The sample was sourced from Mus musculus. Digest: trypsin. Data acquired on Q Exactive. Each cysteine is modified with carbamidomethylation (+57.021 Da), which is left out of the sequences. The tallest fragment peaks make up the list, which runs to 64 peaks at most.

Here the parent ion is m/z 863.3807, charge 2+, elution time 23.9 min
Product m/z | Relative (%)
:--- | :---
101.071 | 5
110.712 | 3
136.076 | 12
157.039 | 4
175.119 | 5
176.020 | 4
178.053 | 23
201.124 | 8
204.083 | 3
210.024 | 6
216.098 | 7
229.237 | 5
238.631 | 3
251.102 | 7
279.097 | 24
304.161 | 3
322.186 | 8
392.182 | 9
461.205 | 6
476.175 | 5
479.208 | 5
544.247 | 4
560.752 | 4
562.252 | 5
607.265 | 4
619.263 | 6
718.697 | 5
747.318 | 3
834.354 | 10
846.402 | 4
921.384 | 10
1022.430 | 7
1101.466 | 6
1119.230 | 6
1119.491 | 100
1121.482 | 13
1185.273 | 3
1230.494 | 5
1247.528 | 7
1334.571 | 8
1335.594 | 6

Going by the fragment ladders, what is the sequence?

A neutral mass of 1724.747 Da follows from the precursor at m/z 863.3807 with charge 2+.

y ions, from the C-terminus, starting at water plus a proton (19.018):
y1 175.119: +156.101 = R
y2 304.161: +129.042 = E
y4 562.252: +258.091 = maybe E + E
y5 619.263: +57.011 = G
y6 747.318: +128.055 = Q
y7 834.354: +87.036 = S
y8 921.384: +87.030 = S
y9 1022.430: +101.046 = T
y10 1119.491: +97.061 = P
y12 1334.571: +215.080 = tentatively N + T, or Q + S, order unknown
Last y -> MH+ (whole peptide): 391.18 = a gap (residues unknown)

For the b series, read from the N-terminus and start from a proton (1.007):
b2 279.097: +278.090 = tentatively D + Y, or F + M, or M + M(+15.99), order unknown
b3 392.182: +113.085 = L/I
b4 479.208: +87.026 = S
b5 607.265: +128.057 = Q

Result: [gap 278.090]LSQPTSSQG[gap 258.091]ER, incomplete where a mass is shown. L = Leu or Ile.

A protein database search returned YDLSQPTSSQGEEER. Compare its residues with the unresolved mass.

Gap 278.090 -> YD (278.090)
Gap 258.091 -> EE (258.085)
Calculated mass 1724.749 Da; observed 1724.747 Da.

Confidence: high
Interpreted peaks: 101.071 [immonium Q] | 136.076 [immonium Y] | 175.119 [y1] | 201.124 [internal LS] | 216.098 [internal SQ] | 251.102 [a2] | 279.097 [b2] | 304.161 [y2] | 392.182 [b3] | 461.205 [y8++] | 479.208 [b4] | 544.247 [y4-H2O] | 562.252 [y4] | 607.265 [b5] | 619.263 [y5] | 747.318 [y6] | 834.354 [y7] | 921.384 [y8] | 1022.430 [y9] | 1101.466 [y10-H2O] | 1119.491 [y10] | 1230.494 [y11-NH3] | 1247.528 [y11] | 1334.571 [y12]